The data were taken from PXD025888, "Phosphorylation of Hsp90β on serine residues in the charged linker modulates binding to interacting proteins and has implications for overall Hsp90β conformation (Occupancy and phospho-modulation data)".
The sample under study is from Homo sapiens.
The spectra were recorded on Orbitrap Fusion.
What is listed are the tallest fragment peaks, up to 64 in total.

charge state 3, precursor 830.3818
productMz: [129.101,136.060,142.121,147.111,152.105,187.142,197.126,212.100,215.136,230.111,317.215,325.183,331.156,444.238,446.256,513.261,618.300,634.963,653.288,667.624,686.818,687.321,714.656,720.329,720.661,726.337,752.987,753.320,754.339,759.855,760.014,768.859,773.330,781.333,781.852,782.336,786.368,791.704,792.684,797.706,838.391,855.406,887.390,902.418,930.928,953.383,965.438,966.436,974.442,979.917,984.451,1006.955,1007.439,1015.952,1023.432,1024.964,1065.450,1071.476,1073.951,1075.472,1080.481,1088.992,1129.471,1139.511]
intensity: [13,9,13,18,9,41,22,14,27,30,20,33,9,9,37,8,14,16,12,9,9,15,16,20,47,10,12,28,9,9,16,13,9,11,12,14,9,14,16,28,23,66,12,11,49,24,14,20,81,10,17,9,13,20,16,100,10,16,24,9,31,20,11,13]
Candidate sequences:
* LTQTSGQSTHTHKEPAS[Phospho]GDEGIK, very strong
Elemental formula: C99H162N31O42P
Mass error: +0.2 ppm
Matched intensity: 66%
Backbone bonds with an ion: 11 of 22
Protein match: Proliferation marker protein Ki-67 (MKI67, P46013)
Location: 2622-2644
Organism: Homo sapiens
Neutral mass: 2488.124 Da
Order not shown by the fragments: G6-Q7, S8-E14, P15-S17, G18-D19, G21-I22
Assignments: {"129.101": "y1-H2O", "147.111": "y1", "187.142": "a2", "197.126": "b2-H2O", "212.100": "int TQ-H2O", "215.136": "b2", "230.111": "int TQ", "317.215": "y3", "325.183": "b3-H2O", "331.156": "int TQT", "444.238": "b4", "446.256": "y4", "513.261": "b5-H2O", "618.300": "y6", "687.321": "y7-H3PO4", "759.855": "b14-H2O^2+", "768.859": "b14^2+", "792.684": "y22^3+", "797.706": "prec-H3PO4^3+", "838.391": "y16-H3PO4^2+", "855.406": "y9-H3PO4", "887.390": "y16^2+", "902.418": "y17-H3PO4^2+", "930.928": "y18-H3PO4^2+", "953.383": "y9", "974.442": "y19-H3PO4^2+", "979.917": "y18^2+", "984.451": "y10-H3PO4", "1023.432": "y19^2+", "1024.964": "y20-H3PO4^2+", "1065.450": "y20-NH3^2+", "1073.951": "y20^2+", "1088.992": "y21-H3PO4^2+", "1129.471": "y21-NH3^2+", "1139.511": "y22-H3PO4^2+"}